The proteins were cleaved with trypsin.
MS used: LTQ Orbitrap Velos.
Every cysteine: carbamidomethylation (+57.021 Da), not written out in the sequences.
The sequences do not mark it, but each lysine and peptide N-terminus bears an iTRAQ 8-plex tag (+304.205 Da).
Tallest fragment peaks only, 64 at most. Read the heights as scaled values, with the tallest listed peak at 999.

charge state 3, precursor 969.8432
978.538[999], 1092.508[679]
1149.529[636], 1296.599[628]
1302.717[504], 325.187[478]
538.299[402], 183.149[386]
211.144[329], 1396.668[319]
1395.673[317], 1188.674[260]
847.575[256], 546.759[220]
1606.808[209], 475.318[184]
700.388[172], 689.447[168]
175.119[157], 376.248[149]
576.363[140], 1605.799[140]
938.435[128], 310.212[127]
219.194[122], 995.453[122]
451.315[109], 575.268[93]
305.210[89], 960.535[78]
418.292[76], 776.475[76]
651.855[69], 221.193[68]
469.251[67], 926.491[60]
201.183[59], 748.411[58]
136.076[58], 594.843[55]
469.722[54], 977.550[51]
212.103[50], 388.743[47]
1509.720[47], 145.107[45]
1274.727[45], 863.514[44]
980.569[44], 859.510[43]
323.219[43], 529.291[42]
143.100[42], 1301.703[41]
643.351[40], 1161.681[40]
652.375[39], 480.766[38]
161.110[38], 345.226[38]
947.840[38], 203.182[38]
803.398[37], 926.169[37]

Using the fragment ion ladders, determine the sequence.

For the precursor at m/z 969.8432 in charge state 3+, the neutral mass is 2906.508 Da.

y ions: C-terminus first, starting mass water plus a proton (19.018):
y1 175.119: +156.101 = R
y3 469.251: +294.132 = perhaps F + F
y(n) 938.435: +469.184 = unidentified residues
y(n) 995.453: +57.018 = G
y(n) 1092.508: +97.055 = P
y(n) 1149.529: +57.021 = G
y(n) 1296.599: +147.070 = F
y(n) 1395.673: +99.074 = V
y(n) 1605.799: +210.126 = a gap that fits L/I + P (order open)
From the end of the y ladder to the whole peptide (MH+): 1301.72 = unidentified residues

Beginning at a proton (1.007), read the b ions from the N-terminus:
b1 376.248: +375.241 = A with the terminal +304.21
b2 475.318: +99.070 = V
b3 576.363: +101.045 = T
b4 689.447: +113.084 = L/I
b5 776.475: +87.028 = S
b6 863.514: +87.039 = S
b7 978.538: +115.024 = D
b9 1188.674: +210.136 = a gap that fits L/I + P (order open)
b10 1302.717: +114.043 = N

From these steps alone: AVTLSSD{210.136}N{210.126}VFGPG{469.184}{294.132}R. Leu and Ile weigh the same, so both are written L.

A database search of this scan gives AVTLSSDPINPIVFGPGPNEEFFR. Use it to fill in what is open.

Gap 210.136 -> PI (210.137)
Gap 210.126 -> PI (210.137)
Gap 469.184 -> PNEE (469.181)
Gap 294.132 -> FF (294.137)
The whole peptide comes to 2906.512 Da, against 2906.508 measured.

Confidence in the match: 0.99
Annotation:
b7: 978.538
y9: 1092.508
y10: 1149.529
y11: 1296.599
b10: 1302.717
PIN internal: 325.187
PI-CO internal: 183.149
PI internal: 211.144
y12 13C: 1396.668
y12: 1395.673
b9: 1188.674
y9++: 546.759
y14 13C: 1606.808
b2: 475.318
b4: 689.447
y1: 175.119
b1: 376.248
b3: 576.363
y14: 1605.799
y7: 938.435
PIV internal: 310.212
y8: 995.453
y10++: 575.268
cleaved tag: 305.210
b7-H2O: 960.535
b5: 776.475
y3: 469.251
y7++: 469.722
NP internal: 212.103
a10: 1274.727
b6: 863.514
y14++: 803.398